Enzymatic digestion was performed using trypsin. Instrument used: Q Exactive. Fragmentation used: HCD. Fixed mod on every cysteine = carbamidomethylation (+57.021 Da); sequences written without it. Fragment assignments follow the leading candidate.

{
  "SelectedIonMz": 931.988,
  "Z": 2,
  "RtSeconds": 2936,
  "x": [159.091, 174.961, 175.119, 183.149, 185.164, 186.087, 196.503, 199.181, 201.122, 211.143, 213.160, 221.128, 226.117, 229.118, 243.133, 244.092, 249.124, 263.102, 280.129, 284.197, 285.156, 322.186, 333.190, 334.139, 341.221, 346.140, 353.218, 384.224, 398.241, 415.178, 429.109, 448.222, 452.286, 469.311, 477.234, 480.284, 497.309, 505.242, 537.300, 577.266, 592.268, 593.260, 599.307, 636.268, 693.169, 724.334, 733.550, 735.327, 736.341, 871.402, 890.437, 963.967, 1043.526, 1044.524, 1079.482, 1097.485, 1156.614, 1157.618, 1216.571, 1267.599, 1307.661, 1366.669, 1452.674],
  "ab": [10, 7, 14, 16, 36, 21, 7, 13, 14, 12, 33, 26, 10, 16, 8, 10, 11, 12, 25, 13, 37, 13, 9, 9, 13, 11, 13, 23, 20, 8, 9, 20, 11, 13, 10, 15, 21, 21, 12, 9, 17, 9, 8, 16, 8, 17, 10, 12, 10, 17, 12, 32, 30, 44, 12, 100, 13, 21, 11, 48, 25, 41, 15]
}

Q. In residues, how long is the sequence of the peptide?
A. 16 residues in total.

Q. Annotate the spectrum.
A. y2 +WK 333.190 | y4 +DE 577.266 | y5 +F 724.334 | y6 +F 871.402 | y8 +PE 1097.485 | y10 +GI 1267.599 | y11 +V 1366.669 | b2 +IV 213.160 | b3 +A 284.197 | b4 +N 398.241 | b5 +V 497.309 | y8-H2O 1079.482 | b5-NH3 480.284 | a2 185.164 | a5 469.311 | int. VAN 285.156 | int. VANV 384.224 | int. PEFFD 636.268 | W immonium 159.091

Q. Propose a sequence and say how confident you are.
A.
* IVANVVGIPEFFDEWK, probability 0.99

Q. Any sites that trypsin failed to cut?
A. Missed cleavages: none.

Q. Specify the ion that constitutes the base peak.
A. Peak at m/z 1097.485, assigned y8: the last 8 residues (PEFFDEWK), charge 1+.

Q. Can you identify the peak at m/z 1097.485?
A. Ion y8 is the peak at m/z 1097.485: the last 8 residues (PEFFDEWK), charge 1+.